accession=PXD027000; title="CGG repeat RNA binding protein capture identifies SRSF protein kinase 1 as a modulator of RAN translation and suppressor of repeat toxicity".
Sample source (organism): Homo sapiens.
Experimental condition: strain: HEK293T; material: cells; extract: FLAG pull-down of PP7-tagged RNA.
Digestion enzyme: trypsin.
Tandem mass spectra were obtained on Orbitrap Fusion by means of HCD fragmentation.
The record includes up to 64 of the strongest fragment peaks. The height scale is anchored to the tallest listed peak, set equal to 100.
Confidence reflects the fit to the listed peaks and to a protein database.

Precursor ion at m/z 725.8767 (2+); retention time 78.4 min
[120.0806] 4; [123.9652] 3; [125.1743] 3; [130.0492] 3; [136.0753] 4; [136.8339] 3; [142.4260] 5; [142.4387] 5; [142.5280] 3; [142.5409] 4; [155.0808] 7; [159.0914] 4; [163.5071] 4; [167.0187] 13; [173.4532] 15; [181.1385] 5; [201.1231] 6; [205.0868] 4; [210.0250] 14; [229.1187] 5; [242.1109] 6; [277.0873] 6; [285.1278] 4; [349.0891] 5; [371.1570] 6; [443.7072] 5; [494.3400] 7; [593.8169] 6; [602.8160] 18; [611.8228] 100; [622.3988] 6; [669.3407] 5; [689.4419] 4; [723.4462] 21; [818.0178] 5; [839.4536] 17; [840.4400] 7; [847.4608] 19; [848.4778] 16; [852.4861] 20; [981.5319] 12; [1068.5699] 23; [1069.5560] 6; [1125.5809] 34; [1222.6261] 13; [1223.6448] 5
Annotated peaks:
  181.1385 y1
  494.3400 y4
  622.3988 y5
  723.4462 y6
  852.4861 y7
  981.5319 y8
  1068.5699 y9
  1125.5809 y10
  1222.6261 y11
  611.8228 y11(2+)
  669.3407 y12(2+)
  229.1187 b2
  602.8160 y11-18(2+)
  201.1231 a2
  155.0808 int. PG
  371.1570 int. PGSE
Top candidate: LDPGSEETQTLVR[Label:13C(6)]
Estimated probability: 0.99
Chemical formula: C54[13C]6H101N17O24 | Share of listed intensity explained: 59% | Source protein: Elongation factor 1-gamma (EEF1G, P26641) | Location: 402-414 | Observed mass: 1449.739 Da